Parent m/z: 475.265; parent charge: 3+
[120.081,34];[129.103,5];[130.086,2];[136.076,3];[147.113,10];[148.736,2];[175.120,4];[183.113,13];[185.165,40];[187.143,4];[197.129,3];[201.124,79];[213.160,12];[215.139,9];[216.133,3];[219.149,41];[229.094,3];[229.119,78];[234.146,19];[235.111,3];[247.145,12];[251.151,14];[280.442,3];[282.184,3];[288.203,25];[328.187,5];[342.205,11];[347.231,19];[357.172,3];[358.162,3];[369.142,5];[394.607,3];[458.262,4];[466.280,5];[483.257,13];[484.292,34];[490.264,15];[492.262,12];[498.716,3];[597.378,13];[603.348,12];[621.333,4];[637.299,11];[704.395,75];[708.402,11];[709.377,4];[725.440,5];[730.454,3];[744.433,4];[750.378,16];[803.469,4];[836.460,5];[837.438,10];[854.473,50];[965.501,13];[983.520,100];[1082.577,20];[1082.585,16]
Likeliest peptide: IDLVEEQIHLSK
How sure: firm
Lower-ranked matches: none found
Mods: none; Elemental formula: C63H106N16O21; Matched intensity: 63%; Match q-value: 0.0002; Species: Trichoplusia ni; Neutral mass: 1422.773 Da; Residues whose order the peaks leave open: I1-D2
Annotation: [(129.103, "y1-H2O"), (130.086, "y1-NH3"), (147.113, "y1"), (185.165, "internal LV-CO"), (201.124, "a2"), (213.160, "internal LV"), (216.133, "y2-H2O"), (229.119, "b2"), (234.146, "y2"), (251.151, "internal IH"), (328.187, "internal DLV"), (342.205, "b3"), (347.231, "y3"), (358.162, "internal VEE"), (466.280, "y4-H2O"), (483.257, "y8-H2O++"), (484.292, "y4"), (492.262, "y8++"), (597.378, "y5"), (708.402, "y6-NH3"), (725.440, "y6"), (836.460, "y7-H2O"), (837.438, "y7-NH3"), (854.473, "y7"), (965.501, "y8-H2O"), (983.520, "y8"), (1082.585, "y9")]

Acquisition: Species listed for the study: Spodoptera frugiperda and Trichoplusia ni. Experimental condition: strain: High Five; material: cells; extract: tryptic peptides, high pH reversed-phase prefractionated; method: MaxQuant Andromeda peak list, HCD FTMS. Proteolysis was carried out with trypsin. Fragment peaks have been charge-reduced to 1+ wherever their charge could be determined.